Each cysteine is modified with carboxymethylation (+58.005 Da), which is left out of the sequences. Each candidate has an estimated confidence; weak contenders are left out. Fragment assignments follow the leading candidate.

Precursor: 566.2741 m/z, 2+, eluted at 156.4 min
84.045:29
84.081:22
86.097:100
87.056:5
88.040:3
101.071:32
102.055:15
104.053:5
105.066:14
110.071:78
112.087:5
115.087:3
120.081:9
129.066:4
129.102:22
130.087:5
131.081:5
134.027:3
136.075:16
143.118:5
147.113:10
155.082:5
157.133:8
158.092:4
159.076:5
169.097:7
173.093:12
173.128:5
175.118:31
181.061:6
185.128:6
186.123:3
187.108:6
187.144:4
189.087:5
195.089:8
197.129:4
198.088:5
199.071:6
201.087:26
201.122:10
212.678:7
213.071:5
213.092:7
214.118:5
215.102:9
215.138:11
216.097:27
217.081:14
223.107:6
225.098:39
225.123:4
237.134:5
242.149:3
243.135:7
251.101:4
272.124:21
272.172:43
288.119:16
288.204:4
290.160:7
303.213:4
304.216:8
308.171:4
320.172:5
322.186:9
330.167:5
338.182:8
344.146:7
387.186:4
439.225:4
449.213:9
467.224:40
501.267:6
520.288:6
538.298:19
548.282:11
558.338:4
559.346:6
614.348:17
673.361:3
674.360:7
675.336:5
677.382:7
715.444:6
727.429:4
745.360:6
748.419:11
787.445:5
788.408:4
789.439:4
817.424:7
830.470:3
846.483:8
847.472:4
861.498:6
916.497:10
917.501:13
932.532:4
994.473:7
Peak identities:
- 84.045: immonium E-H2O
- 86.097: immonium L/I
- 88.040: immonium D
- 102.055: immonium E
- 104.053: immonium M
- 112.087: immonium R-NH3
- 158.092: y1-NH3
- 175.118: y1
- 189.087: a2
- 199.071: b2-H2O
- 217.081: b2
- 272.172: y2
- 288.119: b3
- 387.186: b4
- 745.360: b8
First choice: SEAVMGLGDPR, 55%

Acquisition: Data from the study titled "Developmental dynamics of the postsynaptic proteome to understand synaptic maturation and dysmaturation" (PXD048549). Species in the dataset: Callithrix jacchus and Mus musculus. Sample details: health: normal; time: adult; extract: postsynaptic density fraction. The peptides come from proteins digested with trypsin. Instrument: Q Exactive HF-X, HCD.